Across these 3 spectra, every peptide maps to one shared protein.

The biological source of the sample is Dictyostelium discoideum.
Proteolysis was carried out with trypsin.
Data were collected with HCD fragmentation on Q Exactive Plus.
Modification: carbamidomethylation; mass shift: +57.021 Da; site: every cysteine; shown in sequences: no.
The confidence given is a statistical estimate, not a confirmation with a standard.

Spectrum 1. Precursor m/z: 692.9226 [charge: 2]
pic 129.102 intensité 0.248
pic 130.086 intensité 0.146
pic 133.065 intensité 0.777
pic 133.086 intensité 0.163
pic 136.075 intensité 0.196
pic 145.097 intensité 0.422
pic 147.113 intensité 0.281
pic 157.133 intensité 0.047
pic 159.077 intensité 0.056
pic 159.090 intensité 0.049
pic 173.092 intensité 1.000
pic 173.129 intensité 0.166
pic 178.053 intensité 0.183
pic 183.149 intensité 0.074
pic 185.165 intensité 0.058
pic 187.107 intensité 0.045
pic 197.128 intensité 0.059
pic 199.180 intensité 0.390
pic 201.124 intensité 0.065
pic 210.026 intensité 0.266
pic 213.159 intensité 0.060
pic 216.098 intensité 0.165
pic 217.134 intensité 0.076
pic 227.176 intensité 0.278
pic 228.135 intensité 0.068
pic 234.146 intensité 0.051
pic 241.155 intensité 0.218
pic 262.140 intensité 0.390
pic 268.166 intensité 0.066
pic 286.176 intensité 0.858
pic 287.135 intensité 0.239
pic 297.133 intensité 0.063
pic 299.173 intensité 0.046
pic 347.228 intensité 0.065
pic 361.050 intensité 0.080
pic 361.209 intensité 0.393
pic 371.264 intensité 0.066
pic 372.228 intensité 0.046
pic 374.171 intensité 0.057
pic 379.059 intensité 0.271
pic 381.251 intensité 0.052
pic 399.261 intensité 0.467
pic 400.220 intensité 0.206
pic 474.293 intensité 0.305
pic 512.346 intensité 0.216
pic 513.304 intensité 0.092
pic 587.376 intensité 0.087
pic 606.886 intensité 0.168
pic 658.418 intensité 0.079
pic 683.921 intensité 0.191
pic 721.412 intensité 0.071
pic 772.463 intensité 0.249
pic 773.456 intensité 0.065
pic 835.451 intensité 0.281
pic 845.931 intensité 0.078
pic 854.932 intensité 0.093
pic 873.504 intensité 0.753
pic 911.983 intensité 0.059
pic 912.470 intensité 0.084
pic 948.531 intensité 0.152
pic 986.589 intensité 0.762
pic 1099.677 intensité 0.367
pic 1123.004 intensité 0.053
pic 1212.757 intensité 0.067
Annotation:
  147.11 y1
  262.14 y2
  361.21 y3
  474.29 y4
  587.38 y5
  658.42 y6
  772.46 y7
  873.50 y8
  986.59 y9
  1099.68 y10
  1212.76 y11
  606.89 y11^2
  173.09 b2
  286.18 b3
  399.26 b4
  512.35 b5
  129.10 y1-H2O
  130.09 y1-NH3
  268.17 b3-H2O
  381.25 b4-H2O
  145.10 a2
  371.26 a4
  683.92 parent-H2O^2
  185.17 internal IV-CO
  199.18 internal LL-CO
  213.16 internal IV
  216.10 internal TN
  227.18 internal LL
  287.14 internal TNA
  299.17 internal NAL
  400.22 internal LTNA
Peptide call: TALLLTNALIVDK, probability 99%

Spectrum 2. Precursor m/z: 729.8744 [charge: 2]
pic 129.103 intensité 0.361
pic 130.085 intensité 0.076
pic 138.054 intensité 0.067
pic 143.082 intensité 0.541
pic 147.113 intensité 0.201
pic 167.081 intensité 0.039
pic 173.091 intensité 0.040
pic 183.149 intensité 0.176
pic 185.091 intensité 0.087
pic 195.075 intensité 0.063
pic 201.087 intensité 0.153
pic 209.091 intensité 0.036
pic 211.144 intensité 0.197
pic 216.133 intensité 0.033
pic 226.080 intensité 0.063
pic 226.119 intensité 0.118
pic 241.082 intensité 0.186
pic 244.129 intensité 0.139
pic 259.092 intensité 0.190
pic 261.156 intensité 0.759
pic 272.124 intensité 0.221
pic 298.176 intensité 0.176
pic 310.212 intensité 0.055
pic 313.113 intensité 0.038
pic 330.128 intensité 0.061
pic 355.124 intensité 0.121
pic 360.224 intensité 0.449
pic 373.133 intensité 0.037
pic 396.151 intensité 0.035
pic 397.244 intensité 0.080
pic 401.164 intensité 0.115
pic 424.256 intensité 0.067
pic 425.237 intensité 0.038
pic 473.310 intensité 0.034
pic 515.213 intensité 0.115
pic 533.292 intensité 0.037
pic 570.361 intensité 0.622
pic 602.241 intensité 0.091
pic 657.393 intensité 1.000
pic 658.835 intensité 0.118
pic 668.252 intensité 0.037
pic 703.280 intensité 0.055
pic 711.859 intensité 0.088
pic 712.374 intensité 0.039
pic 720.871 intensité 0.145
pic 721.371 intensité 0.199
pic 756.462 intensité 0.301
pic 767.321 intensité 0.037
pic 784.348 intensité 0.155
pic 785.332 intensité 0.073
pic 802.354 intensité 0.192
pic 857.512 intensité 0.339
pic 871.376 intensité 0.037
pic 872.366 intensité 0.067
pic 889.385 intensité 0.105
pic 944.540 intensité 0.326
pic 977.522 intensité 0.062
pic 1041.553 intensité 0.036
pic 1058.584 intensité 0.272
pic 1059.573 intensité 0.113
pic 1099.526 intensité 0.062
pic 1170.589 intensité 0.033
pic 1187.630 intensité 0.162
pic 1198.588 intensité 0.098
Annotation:
  147.11 y1
  261.16 y2
  360.22 y3
  473.31 y4
  570.36 y5
  657.39 y6
  756.46 y7
  857.51 y8
  944.54 y9
  1058.58 y10
  1187.63 y11
  658.84 y12^2
  143.08 b2
  272.12 b3
  401.16 b4
  515.21 b5
  602.24 b6
  802.35 b8
  889.39 b9
  1099.53 b11
  1198.59 b12
  129.10 y1-H2O
  130.09 y1-NH3
  1041.55 y10-NH3
  784.35 b8-H2O
  785.33 b8-NH3
  871.38 b9-H2O
  872.37 b9-NH3
  244.13 a3
  720.87 parent-H2O^2
  167.08 internal SP-H2O
  173.09 internal AE-CO
  183.15 internal PI-CO
  185.09 internal SP
  201.09 internal AE
  211.14 internal PI
  241.08 internal EE-H2O
  259.09 internal EE
  298.18 internal SPI
  310.21 internal PIV
  330.13 internal AEE
  355.12 internal EEN-H2O
  373.13 internal EEN
  397.24 internal VSPI
  424.26 internal PIVN
  721.37 parent-H2O^2+i
Peptide call: AAEENSTVSPIVNK, probability 99%

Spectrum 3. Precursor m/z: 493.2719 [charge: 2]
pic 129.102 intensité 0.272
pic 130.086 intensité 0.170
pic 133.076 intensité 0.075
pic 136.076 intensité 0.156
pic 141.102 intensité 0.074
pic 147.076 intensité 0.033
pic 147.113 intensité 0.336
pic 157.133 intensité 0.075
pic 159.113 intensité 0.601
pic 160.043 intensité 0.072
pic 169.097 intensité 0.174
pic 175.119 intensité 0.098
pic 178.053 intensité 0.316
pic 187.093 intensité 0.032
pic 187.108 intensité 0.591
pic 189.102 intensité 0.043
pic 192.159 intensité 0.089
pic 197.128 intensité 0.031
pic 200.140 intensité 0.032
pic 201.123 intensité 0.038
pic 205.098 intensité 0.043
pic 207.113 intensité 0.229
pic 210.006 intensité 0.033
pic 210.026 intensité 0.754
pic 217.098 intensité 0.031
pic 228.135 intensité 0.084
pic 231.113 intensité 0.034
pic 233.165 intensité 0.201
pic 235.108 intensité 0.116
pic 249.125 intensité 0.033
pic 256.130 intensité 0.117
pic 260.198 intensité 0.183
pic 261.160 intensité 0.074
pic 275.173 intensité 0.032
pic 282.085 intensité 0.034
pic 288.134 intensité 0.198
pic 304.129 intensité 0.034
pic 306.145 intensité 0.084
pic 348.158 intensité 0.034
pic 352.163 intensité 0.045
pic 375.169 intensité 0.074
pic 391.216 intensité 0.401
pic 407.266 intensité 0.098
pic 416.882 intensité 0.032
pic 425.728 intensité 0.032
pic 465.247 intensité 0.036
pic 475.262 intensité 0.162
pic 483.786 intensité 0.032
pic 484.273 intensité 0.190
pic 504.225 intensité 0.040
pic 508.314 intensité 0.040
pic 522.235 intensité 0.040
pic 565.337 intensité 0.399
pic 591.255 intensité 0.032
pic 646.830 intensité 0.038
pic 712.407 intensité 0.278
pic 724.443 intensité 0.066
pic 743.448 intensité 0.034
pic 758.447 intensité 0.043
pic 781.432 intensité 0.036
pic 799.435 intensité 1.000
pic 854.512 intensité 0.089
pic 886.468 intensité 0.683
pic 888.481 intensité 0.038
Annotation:
  147.11 y1
  260.20 y2
  407.27 y3
  508.31 y4
  565.34 y5
  712.41 y6
  799.44 y7
  886.47 y8
  187.11 b2
  129.10 y1-H2O
  130.09 y1-NH3
  781.43 y7-H2O
  391.22 y7-H2O^2
  169.10 b2-H2O
  256.13 b3-H2O
  159.11 a2
  205.10 internal FG
  207.11 internal SF-CO
  217.10 internal SF-H2O
  231.11 internal TF-H2O
  233.17 internal FI-CO
  235.11 internal SF
  249.13 internal TF
  261.16 internal FI
  288.13 internal FGT-H2O
  306.15 internal FGT
Peptide call: VSSFGTFIK, probability 99%

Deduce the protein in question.
RNA-binding region RNP-1 domain-containing protein (DDB_G0291155, Q54F26).

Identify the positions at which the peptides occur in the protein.
TALLLTNALIVDK (59-71), AAEENSTVSPIVNK (232-245), VSSFGTFIK (246-254).

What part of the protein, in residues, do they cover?
Together they cover 36 out of 311 residues (12%).